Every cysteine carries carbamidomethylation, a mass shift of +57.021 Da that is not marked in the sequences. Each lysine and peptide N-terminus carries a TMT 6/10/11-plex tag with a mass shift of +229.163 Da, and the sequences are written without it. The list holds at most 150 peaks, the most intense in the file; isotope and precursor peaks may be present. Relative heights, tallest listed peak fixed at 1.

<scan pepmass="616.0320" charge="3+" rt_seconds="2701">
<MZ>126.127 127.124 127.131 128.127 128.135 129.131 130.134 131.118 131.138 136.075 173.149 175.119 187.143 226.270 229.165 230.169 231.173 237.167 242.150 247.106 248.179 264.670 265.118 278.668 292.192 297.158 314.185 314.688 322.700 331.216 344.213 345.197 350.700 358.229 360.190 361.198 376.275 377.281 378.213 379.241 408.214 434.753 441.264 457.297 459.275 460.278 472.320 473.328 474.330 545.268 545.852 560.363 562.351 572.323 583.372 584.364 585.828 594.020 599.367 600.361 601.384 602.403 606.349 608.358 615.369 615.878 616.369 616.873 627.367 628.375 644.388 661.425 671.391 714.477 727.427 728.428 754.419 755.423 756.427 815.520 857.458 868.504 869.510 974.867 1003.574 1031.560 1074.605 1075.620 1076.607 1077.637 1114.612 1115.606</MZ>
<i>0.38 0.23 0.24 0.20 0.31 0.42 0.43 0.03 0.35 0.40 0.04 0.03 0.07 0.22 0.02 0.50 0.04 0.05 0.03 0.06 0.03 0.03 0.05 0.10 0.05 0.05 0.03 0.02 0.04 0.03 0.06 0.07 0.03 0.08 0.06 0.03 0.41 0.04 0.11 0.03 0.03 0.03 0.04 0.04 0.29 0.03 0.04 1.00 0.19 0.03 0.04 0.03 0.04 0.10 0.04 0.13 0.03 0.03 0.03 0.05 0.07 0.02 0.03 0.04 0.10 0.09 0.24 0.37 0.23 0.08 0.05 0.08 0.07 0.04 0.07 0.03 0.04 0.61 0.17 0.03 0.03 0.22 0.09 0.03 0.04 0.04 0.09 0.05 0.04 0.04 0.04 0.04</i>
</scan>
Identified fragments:
y1+ +K	376.28
y2+ +P	473.33
y2++	237.17
y3+ +Q	601.38
y4+ +L	714.48
y5+ +T	815.52
b1+ +Q	358.23
b2+ +T	459.28
b4+ +PA	627.37
b5+ +Q	755.42
b6+ +L	868.50
b7+ +Y	1031.56
y3-H2O+	583.37
y3-NH3+	584.36
b2-H2O+	441.26
b8-H2O+	1114.61
a4+	599.37
a5+	727.43
a7+	1003.57
QL internal	242.15
YT-H2O internal	247.11
YT internal	265.12
PAQ internal	297.16
imm Y	136.08
whole tag	230.17
tag reporter	126.13
tag reporter	127.12
tag reporter	127.13
tag reporter	128.13
tag reporter	128.14
tag reporter	129.13
tag reporter	130.13
tag reporter	131.14
whole tag 13C	231.17
y1+ 13C	377.28
b2+ 13C	460.28
y2+ 13C	474.33
b4+ 13C	628.38
a5+ 13C	728.43
b5+ 13C	756.43
b6+ 13C	869.51
b8-H2O+ 13C	1115.61
Proposed sequence: QTPAQLYTLQPK
How sure: 99%
Molecular formula: C79[13C]8H142N18[15N]2O23
Monoisotopic mass: 1845.0766 Da
Matched intensity: 72%
Backbone bonds with an ion: 10 of 11
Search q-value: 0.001
Protein: Bifunctional purine biosynthesis protein ATIC (ATIC, P31939)
Taxon: Homo sapiens
Precursor neutral mass: 1845.074 Da
Peptide ends: one end was not made by the enzyme
Order not shown by the fragments: P3-A4

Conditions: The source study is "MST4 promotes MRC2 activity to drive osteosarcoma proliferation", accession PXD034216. Species of origin: Homo sapiens. Experimental condition: strain: SaOS-2; material: osteosarcoma cells; tmt mix: MST4 overexpression and empty vector control, three replicates each. Peptides were generated by digestion with trypsin. The instrument in this experiment was Orbitrap Fusion; ions were fragmented by HCD.